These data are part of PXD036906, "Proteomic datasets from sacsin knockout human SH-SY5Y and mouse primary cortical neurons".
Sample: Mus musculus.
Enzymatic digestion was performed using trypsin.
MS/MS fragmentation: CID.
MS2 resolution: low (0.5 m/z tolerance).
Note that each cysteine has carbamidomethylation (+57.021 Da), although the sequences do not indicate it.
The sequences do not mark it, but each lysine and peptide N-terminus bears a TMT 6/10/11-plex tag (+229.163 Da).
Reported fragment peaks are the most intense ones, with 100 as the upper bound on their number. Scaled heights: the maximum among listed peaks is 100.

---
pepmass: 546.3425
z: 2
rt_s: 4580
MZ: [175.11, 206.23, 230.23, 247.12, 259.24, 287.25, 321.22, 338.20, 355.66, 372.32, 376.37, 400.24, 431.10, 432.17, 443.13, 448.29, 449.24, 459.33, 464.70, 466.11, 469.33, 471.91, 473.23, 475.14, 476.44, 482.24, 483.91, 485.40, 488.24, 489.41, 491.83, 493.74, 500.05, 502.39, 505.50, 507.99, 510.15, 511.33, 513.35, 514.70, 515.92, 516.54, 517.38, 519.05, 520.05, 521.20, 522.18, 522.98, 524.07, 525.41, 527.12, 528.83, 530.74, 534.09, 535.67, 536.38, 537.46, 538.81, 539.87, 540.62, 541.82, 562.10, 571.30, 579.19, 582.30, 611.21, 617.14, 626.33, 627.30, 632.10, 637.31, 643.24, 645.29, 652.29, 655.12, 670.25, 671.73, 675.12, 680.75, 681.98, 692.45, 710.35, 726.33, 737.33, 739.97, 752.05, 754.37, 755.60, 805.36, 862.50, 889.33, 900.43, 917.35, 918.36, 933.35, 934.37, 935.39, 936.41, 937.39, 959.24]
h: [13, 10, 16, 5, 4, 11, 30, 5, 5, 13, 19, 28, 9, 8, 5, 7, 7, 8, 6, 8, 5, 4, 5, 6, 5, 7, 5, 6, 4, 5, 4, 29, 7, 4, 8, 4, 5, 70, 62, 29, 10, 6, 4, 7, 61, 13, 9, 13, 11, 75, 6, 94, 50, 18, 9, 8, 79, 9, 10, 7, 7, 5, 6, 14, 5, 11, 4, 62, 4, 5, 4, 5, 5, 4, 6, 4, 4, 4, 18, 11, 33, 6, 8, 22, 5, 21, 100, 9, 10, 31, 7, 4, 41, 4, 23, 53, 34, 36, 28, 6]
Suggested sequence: GILLQYR
Probability: 99%
Modified residues: only the fixed ones
Theoretical neutral mass: 1090.6702 Da
Bond coverage: 6 of 6
Source protein: Rho guanine nucleotide exchange factor 10-like protein (Arhgef10l, A2AWP8)
Neutral mass: 1090.670 Da
Matched peaks:
  754.37 b5
  537.46 p-H2O++
  513.35 b3
  626.33 b4
  917.35 b6
  692.45 y5
  400.24 b2
  737.33 b5-NH3
  579.19 y4
  372.32 a2
  175.11 y1
  287.25 b1
  805.36 y6
  466.11 y3
  449.24 y3-NH3
  485.40 a3
  338.20 y2
  918.36 b6 M+1
  627.30 b4 M+1
  259.24 a1
  900.43 b6-NH3